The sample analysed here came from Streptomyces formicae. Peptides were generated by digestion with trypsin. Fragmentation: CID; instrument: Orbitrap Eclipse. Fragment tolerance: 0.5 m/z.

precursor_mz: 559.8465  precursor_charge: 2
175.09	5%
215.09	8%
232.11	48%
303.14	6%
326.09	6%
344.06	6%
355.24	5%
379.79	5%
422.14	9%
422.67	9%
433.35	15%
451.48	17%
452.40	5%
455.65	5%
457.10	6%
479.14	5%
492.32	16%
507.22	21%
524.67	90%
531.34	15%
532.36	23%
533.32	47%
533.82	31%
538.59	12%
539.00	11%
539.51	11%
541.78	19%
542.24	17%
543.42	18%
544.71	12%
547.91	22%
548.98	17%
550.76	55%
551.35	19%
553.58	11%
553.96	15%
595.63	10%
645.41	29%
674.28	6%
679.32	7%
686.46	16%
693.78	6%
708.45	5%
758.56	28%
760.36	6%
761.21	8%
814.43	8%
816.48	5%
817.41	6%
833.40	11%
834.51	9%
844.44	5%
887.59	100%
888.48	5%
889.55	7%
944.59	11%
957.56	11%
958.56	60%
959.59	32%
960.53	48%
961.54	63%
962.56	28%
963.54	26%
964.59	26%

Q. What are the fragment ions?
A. {"y1+": 175.09, "y2+": 232.11, "y6+": 686.46, "b1+": 433.35, "b2+": 532.36, "b3+": 645.41, "b4+": 758.56, "b5+": 887.59, "b6+": 944.59, "y2-NH3+": 215.09, "p-H2O++": 550.76, "b5+ M+1": 888.48}

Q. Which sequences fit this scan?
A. (+304.21)-QVILEGR
Reliability: 99%
Lower-ranked matches: none found

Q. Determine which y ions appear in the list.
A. y1, y2 and y6.

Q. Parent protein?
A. Enoyl-CoA hydratase (KY5_7442, A0A291QKV9), residues 349 to 355.

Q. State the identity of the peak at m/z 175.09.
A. Ion: y1+. m/z: 175.09. Corresponds to the last residue (R), charge 1+.

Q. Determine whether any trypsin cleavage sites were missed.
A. It has none.